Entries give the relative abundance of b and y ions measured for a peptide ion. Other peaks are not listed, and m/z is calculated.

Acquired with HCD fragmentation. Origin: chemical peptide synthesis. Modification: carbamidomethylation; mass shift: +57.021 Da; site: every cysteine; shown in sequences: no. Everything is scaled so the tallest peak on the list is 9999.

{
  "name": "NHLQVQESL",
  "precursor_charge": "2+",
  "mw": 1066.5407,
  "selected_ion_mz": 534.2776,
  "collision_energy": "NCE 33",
  "mz": [110.071,132.102,219.134,247.130,252.109,296.664,360.693,365.193,425.214,476.235,493.252,575.304,592.320,703.362,720.379,849.421,936.453],
  "h": [200,4899,6201,600,4899,800,600,5200,500,1500,9999,1500,7797,700,3798,2400,500],
  "ion": ["Imm-H","y1","y2","b4(2+)","b2","b5(2+)","b6(2+)","b3","b7(2+)","y4","b4","y5","b5","y6","b6","b7","b8"]
}

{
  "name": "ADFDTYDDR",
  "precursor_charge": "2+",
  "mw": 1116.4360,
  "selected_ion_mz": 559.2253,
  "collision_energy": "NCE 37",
  "mz": [175.119,187.071,290.146,334.140,405.173,449.167,568.236,669.284,784.311,931.379,1046.406],
  "h": [5898,2700,9999,300,1999,200,3300,8900,6498,2800,700],
  "ion": ["y1","b2","y2","b3","y3","b4","y4","y5","y6","y7","y8"]
}

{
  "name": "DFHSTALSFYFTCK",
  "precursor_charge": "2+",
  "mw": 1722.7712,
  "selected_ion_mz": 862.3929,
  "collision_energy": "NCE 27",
  "mz": [307.143,400.162,408.191,487.194,555.260,585.267,588.241,659.278,718.323,731.345,772.362,804.879,859.394,865.391,952.423,1006.463,1065.507,1136.544,1169.526,1237.592,1316.595,1324.624],
  "h": [4599,9999,4499,3200,3000,200,1300,2900,2400,8398,2199,1899,1200,1600,4699,700,3701,3401,1400,3701,600,7597],
  "ion": ["y2","b3","y3","b4","y4","b10(2+)","b5","b6","y5","y12(2+)","b7","y13(2+)","b8","y6","y7","b9","y8","y9","b10","y10","b11","y11"]
}

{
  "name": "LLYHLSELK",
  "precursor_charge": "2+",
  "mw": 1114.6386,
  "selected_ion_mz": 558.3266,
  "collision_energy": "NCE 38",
  "mz": [147.113,227.175,260.197,363.711,364.211,389.239,390.239,445.243,476.271,501.785,527.298,589.356,640.382,726.414,727.414,856.456,889.478,969.540,1002.562],
  "h": [8998,5400,9599,8500,2199,1100,400,3000,9501,900,3899,9999,1800,7402,2800,1300,5097,100,900],
  "ion": ["y1","b2","y2","y6(2+)","b6(2+)","y3","b3","y7(2+)","y4","y8(2+)","b4","y5","b5","y6","b6","b7","y7","b8","y8"]
}

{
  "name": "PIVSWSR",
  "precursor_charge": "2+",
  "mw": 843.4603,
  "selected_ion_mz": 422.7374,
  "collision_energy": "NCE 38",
  "mz": [175.119,211.144,262.151,374.211,448.230,535.262,583.324,634.331,747.415],
  "h": [8500,3601,900,300,1400,4599,200,9999,3798],
  "ion": ["y1","b2","y2","y6(2+)","y3","y4","b5","y5","y6"]
}

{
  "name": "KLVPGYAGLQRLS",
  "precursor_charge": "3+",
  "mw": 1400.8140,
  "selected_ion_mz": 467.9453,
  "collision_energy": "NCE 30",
  "mz": [106.050,219.134,242.186,252.150,308.692,329.700,337.203,341.255,365.218,372.722,375.235,393.729,438.307,495.329,503.294,531.291,592.351,616.378,648.893,658.392,673.399,729.429,744.436,786.451,899.535,907.500,964.521],
  "h": [600,200,300,300,1000,300,400,1700,800,700,1700,300,100,6201,9198,1300,500,2199,200,7499,9999,800,2600,2400,100,100,100],
  "ion": ["y1","y2","b2","y4(2+)","y5(2+)","b6(2+)","y6(2+)","b3","b7(2+)","y7(2+)","y3","b8(2+)","b4","b5","y4","y10(2+)","b11(2+)","y5","b12(2+)","b6","y6","b7","y7","b8","b9","y8","y9"]
}

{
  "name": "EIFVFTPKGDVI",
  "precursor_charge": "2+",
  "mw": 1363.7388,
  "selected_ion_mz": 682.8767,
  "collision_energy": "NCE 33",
  "mz": [132.102,231.170,243.134,390.202,489.271,531.314,628.366,729.414,876.483,975.551,1122.619,1134.583,1233.651],
  "h": [1800,400,7997,4499,700,1000,9999,3401,4399,1500,1700,700,200],
  "ion": ["y1","y2","b2","b3","b4","y5","y6","y7","y8","y9","y10","b10","b11"]
}

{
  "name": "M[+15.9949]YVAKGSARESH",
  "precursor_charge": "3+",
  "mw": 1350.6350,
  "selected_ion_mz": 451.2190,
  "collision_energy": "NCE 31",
  "mz": [156.077,243.109,300.148,311.106,343.664,372.175,410.174,436.223,471.741,521.275,528.253,555.274,598.790,599.290,602.807,686.322,743.343,871.438,942.475],
  "h": [4399,1100,200,2300,400,2700,1700,5400,9999,7900,400,300,700,1200,2500,1000,6298,900,600],
  "ion": ["y1","y2","y5(2+)","b2","y6(2+)","y7(2+)","b3","y8(2+)","y9(2+)","y10(2+)","y4","b10(2+)","b11(2+)","y5","y11(2+)","y6","y7","y8","y9"]
}

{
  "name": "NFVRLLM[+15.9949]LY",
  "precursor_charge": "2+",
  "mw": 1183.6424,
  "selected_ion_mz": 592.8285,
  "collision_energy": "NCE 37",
  "mz": [182.081,259.148,262.119,295.165,315.690,361.187,372.232,442.201,445.749,517.288,630.372,743.456,824.470,890.492,923.538,1003.576,1070.607],
  "h": [9501,600,4499,5000,1600,1899,700,700,700,6098,7299,9999,1600,9301,3000,900,200],
  "ion": ["y1","b4(2+)","b2","y2","b5(2+)","b3","b6(2+)","y3","b7(2+)","b4","b5","b6","y6","b7","y7","b8","y8"]
}

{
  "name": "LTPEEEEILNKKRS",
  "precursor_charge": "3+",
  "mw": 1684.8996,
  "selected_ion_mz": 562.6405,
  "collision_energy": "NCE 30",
  "mz": [215.139,262.151,390.246,429.780,494.301,518.341,558.822,623.344,632.384,687.865,736.391,745.468,786.915,858.552],
  "h": [2000,154,308,308,154,154,308,1692,462,1538,9999,462,462,154],
  "ion": ["b2","y2","y3","y7(2+)","y8(2+)","y4","y9(2+)","y10(2+)","y5","y11(2+)","y12(2+)","y6","y13(2+)","y7"]
}

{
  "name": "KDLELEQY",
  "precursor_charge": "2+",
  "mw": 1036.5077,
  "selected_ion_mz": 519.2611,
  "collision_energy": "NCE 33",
  "mz": [182.081,244.129,310.140,357.213,486.256,599.340,728.383,794.393,856.441],
  "h": [9999,1800,1100,1899,3798,6401,4599,200,2199],
  "ion": ["y1","b2","y2","b3","b4","b5","b6","y6","b7"]
}

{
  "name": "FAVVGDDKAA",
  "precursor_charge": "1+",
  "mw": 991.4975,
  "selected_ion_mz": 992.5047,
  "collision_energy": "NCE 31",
  "mz": [219.113,289.187,318.181,404.214,417.250,474.271,519.241,576.262,589.298,675.331,704.325,774.399,832.420,845.436,903.457],
  "h": [6699,2500,9999,1800,1700,600,600,3300,800,3200,1200,1400,1600,500,5297],
  "ion": ["b2","y3","b3","y4","b4","b5","y5","y6","b6","y7","b7","y8","b8","y9","b9"]
}

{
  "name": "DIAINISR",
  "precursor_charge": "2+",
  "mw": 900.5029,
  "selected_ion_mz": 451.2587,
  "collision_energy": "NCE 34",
  "mz": [175.119,229.118,262.151,300.155,375.235,489.278,602.362,673.399],
  "h": [1000,4099,700,1400,700,4199,3401,9999],
  "ion": ["y1","b2","y2","b3","y3","y4","y5","y6"]
}